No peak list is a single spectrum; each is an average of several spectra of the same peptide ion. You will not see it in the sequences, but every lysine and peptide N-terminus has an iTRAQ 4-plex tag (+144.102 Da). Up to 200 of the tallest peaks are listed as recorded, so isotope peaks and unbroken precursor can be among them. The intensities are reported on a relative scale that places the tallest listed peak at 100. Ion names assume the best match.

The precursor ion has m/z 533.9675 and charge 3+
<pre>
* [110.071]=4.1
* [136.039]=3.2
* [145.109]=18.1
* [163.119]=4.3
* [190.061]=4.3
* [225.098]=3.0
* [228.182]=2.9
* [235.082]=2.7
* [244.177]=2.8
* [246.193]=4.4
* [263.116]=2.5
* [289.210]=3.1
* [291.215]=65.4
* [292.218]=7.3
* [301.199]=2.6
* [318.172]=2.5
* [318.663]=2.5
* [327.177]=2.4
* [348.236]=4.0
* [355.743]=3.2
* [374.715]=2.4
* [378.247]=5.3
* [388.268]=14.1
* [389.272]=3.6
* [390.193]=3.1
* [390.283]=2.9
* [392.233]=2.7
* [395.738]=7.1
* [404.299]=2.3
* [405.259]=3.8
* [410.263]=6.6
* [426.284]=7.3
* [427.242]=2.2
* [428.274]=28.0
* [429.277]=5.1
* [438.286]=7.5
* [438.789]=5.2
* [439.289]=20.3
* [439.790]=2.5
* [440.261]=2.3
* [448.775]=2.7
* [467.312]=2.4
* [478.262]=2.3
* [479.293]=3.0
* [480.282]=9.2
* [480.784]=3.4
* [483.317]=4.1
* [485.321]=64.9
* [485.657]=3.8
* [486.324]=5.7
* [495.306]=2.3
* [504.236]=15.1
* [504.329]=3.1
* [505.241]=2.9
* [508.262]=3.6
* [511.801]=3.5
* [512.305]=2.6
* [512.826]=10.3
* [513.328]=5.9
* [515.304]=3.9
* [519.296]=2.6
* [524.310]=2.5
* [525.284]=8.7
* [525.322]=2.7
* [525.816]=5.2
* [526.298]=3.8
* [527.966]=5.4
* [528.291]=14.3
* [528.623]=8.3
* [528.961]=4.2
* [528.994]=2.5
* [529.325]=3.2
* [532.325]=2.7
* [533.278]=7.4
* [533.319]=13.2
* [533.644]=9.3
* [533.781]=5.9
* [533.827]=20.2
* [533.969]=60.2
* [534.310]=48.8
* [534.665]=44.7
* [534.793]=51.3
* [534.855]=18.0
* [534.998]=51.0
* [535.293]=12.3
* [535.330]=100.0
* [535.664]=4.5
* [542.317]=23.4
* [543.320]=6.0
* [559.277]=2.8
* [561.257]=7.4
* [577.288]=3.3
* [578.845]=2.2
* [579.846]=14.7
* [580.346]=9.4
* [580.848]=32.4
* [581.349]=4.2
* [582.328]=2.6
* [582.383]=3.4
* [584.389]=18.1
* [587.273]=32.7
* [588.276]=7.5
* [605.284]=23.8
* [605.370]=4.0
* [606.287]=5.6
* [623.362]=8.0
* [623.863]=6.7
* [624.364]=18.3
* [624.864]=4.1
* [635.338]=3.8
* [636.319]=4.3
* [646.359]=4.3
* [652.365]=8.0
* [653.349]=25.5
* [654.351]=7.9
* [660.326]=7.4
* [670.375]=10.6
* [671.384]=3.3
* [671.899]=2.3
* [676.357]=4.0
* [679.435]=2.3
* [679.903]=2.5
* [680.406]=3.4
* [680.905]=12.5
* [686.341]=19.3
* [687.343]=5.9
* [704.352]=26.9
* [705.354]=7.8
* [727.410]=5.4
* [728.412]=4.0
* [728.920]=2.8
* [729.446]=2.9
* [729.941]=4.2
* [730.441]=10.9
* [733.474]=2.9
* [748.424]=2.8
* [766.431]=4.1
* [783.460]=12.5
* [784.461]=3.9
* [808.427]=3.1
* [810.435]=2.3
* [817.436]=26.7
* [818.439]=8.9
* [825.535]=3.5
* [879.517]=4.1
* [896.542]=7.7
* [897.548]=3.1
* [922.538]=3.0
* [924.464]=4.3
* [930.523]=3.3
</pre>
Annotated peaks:
  291.215 y1 +K
  428.274 y2 +H
  542.317 y3 +N
  670.375 y4 +Q
  783.460 y5 +L
  392.233 y5^2
  896.542 y6 +L
  448.775 y6^2
  390.193 b2 +MN
  504.236 b3 +N
  605.284 b4 +T
  704.352 b5 +V
  817.436 b6 +L
  930.523 b7 +L
  410.263 y2-H2O
  524.310 y3-H2O
  652.365 y4-H2O
  653.349 y4-NH3
  327.177 y4-NH3^2
  766.431 y5-NH3
  879.517 y6-NH3
  440.261 y6-NH3^2
  587.273 b4-H2O
  686.341 b5-H2O
  577.288 a4
  676.357 a5
  527.966 precursor-H2O^3
  528.291 precursor-NH3^3
  533.969 precursor^3
  110.071 imm. H
  145.109 whole tag
  292.218 y1 M+1
  429.277 y2 M+1
  505.241 b3 M+1
  528.623 precursor-NH3^3 M+1
  528.961 precursor-NH3^3 M+2
  534.310 precursor^3 M+1
  543.320 y3 M+1
  588.276 b4-H2O M+1
  606.287 b4 M+1
  654.351 y4-NH3 M+1
  671.384 y4 M+1
  687.343 b5-H2O M+1
  705.354 b5 M+1
  784.461 y5 M+1
  818.439 b6 M+1
  897.548 y6 M+1
ID: MNNTVLLQNHK (prob. 0.99)
Modified residues: only the fixed ones; Elemental formula: C63[13C]6H118N20[15N]2O19S; Theoretical neutral mass: 1598.8806 Da; Matched intensity: 41%; Bonds covered: 9 of 10; Order not shown by the fragments: M1-N2

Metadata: Sample origin: Plasmodium falciparum. The fragments were produced by HCD.